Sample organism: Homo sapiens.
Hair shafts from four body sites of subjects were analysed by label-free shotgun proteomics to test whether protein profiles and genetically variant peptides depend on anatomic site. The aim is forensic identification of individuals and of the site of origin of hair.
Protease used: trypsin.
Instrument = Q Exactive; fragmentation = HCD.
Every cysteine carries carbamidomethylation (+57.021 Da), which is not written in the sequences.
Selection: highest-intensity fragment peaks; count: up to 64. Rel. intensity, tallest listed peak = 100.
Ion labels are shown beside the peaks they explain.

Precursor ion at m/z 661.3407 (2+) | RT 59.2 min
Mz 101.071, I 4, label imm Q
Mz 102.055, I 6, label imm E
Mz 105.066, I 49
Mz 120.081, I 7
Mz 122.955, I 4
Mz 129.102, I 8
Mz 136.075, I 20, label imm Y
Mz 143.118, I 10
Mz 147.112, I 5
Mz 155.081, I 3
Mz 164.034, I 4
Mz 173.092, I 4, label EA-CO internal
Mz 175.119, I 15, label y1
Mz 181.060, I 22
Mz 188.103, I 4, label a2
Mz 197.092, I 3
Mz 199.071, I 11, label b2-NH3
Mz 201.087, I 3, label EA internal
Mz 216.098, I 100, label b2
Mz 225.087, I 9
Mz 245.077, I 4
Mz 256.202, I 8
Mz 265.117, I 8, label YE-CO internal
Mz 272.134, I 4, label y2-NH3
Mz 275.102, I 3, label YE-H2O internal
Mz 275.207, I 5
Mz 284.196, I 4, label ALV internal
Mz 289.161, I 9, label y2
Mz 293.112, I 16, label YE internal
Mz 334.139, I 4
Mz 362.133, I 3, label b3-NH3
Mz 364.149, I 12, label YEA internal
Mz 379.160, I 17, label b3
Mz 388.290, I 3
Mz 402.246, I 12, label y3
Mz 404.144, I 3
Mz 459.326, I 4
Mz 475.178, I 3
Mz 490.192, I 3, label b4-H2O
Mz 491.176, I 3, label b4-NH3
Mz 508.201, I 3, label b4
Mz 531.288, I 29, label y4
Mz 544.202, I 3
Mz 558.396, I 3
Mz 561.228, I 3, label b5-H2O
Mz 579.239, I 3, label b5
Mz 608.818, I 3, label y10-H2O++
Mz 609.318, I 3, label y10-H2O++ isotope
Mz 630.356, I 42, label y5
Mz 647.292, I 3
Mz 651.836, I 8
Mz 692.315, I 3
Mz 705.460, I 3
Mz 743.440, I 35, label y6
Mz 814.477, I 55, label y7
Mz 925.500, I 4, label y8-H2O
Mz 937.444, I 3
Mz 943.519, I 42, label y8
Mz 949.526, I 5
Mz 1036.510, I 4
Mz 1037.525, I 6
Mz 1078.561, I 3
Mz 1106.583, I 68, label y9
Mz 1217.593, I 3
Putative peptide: SQYEALVEINR, 99%
Modified residues: none
Error: -0.4 ppm
Explained intensity: 73%
Bonds covered: 9 of 10
Organism: Homo sapiens